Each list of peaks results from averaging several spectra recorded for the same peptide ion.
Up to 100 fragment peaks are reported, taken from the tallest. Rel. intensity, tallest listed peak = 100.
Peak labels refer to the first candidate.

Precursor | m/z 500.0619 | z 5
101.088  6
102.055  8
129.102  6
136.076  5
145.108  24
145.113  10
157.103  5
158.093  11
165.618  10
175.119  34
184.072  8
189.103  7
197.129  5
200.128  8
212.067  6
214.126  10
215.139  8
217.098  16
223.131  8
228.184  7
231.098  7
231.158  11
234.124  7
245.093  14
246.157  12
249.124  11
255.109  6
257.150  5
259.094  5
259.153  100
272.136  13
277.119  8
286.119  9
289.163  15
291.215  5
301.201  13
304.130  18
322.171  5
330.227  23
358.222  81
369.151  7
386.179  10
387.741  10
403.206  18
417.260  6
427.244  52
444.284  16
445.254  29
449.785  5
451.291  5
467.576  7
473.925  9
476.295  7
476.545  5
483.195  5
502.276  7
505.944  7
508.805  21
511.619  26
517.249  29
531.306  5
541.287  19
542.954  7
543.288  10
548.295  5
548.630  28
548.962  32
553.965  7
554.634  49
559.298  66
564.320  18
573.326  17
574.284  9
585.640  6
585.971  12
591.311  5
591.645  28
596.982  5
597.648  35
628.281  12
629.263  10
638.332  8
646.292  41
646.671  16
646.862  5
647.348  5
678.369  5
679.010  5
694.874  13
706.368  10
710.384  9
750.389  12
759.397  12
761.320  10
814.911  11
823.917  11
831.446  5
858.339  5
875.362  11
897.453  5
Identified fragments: 175.12 y1+, 289.16 y2+, 403.21 y3+, 517.25 y4+, 646.29 y5+, 761.32 y6+, 875.36 y7+, 574.28 y8++, 710.38 y9++, 473.93 y9+++, 511.62 y10+++, 831.45 y11++, 554.63 y11+++, 597.65 y12+++, 646.67 y13+++, 259.15 b1+, 358.22 b2+, 445.25 b3+, 559.30 b4+, 706.37 b5+, 158.09 y1-NH3+, 272.14 y2-NH3+, 386.18 y3-NH3+, 628.28 y5-H2O+, 629.26 y5-NH3+, 858.34 y7-NH3+, 427.24 b3-H2O+, 541.29 b4-H2O+, 231.16 a1+, 330.23 a2+, 417.26 a3+, 531.31 a4+, 678.37 a5+, 231.10 internal EE-CO, 249.12 internal FE-CO, 259.09 internal EE, 277.12 internal FE, 502.28 internal K[iTRAQ4plex]ND, 102.06 imm E, 145.11 intact tag
Best hit: [iTRAQ4plex]-NVSNFEEIK[iTRAQ4plex]K[iTRAQ4plex]NDENNNR - 0.99
Molecular formula: C96[13C]9H170N31[15N]3O36
Bonds covered: 16 of 16

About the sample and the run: Sample species: Plasmodium falciparum. Fragmented by HCD.